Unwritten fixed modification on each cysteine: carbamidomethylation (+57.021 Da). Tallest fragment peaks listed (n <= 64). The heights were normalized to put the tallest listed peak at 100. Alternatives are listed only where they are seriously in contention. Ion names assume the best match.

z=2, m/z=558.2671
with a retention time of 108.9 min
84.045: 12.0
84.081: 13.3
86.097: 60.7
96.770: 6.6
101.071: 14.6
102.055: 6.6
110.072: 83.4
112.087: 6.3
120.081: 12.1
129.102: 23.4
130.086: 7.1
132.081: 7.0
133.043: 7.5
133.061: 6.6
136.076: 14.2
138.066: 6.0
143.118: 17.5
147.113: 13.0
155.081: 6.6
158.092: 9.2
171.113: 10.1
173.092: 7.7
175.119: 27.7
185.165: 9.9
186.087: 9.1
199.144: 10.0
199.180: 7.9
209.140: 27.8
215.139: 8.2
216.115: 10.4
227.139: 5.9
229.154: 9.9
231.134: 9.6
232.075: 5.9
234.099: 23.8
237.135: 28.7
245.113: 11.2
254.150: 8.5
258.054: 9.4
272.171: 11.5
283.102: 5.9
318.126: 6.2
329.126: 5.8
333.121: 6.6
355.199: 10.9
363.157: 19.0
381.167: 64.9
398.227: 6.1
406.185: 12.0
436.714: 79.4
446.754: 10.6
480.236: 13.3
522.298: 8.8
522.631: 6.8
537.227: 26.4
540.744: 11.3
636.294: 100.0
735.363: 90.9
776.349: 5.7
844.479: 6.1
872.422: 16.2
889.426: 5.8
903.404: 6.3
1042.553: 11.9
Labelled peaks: 110.072 [Imm-H], 112.087 [Imm-R-NH3], 133.043 [Imm-C(cam)], 158.092 [y1-NH3+], 175.119 [y1+], 199.144 [internal-VV], 209.140 [internal-HV-CO], 216.115 [a2+], 232.075 [internal-AC], 237.135 [internal-HV], 318.126 [y2-NH3+], 363.157 [b3-H2O+], 381.167 [b3+], 406.185 [y3+], 436.714 [y7++], 480.236 [b4+], 537.227 [y4+], 636.294 [y5+], 735.363 [y6+], 872.422 [y7+]
Rank 1: GWHVVMACR [firm]
Modified residues: only the fixed ones; Chemical formula: C48H74N16O11S2; Theoretical neutral mass: 1114.5164 Da; Intensity explained: 57%; Precursor neutral mass: 1114.520 Da; Residues whose order the peaks leave open: G1-W2, A7-C8

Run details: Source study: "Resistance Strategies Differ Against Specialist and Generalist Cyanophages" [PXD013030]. Conditions of this sample: organism: Synechococcus; treatment: cyanophage infection. Digest: trypsin. Acquired on Q Exactive with HCD.